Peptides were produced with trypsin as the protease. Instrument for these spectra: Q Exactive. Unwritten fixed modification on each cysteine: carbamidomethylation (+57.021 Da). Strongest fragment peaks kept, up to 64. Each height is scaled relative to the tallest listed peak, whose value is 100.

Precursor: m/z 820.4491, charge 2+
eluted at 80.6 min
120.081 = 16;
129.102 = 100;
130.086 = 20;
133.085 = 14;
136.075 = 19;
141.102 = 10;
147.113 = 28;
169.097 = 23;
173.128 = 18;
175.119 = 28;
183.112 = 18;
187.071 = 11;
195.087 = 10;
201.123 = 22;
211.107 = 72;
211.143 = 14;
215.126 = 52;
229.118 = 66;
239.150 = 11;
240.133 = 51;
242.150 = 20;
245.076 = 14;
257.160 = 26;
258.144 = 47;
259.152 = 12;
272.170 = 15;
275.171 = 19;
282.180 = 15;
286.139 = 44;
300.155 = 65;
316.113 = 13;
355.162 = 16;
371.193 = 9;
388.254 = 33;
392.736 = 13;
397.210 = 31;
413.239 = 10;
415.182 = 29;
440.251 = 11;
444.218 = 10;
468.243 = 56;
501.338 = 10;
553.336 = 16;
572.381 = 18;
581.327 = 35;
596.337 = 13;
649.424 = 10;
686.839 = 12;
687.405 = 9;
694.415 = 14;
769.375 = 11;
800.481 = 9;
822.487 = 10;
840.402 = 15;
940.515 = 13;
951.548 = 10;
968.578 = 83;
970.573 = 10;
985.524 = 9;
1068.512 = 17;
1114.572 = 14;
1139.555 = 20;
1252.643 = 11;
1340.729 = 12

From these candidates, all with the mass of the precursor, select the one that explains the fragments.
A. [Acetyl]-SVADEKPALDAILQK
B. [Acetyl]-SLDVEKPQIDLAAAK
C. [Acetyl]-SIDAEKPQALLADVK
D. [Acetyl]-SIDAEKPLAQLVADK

A ([Acetyl]-SVADEKPALDAILQK). The b and y ions that match come to 17 for A, 1 for B, 1 for C and 1 for D.

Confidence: 99%
Peak annotations: y1-18 129.102, y9 968.578, b2-18 211.107, b2 229.118, b3 300.155, b9-18^2+ 468.243, y2-17 258.144, int(VAD) 286.139, int(PALDAI) 581.327, y3 388.254, int(PALD) 397.210, b4 415.182, y1 147.113, y2-18 257.160, int(PA) 169.097, a2 201.123, y1-17 130.086, b11 1139.555, int(LQ) 242.150, y2 275.171, y5 572.381, b10 1068.512, b8 840.402, int(PAL) 282.180, int(DE) 245.076, int(ADE) 316.113, y12 1340.729, int(AD) 187.071, b7 769.375, b12 1252.643, y9-17 951.548, int(LDAI) 413.239, y4 501.338, int(PA-28) 141.102, y6 687.405, y7 800.481, int(ALDA) 371.193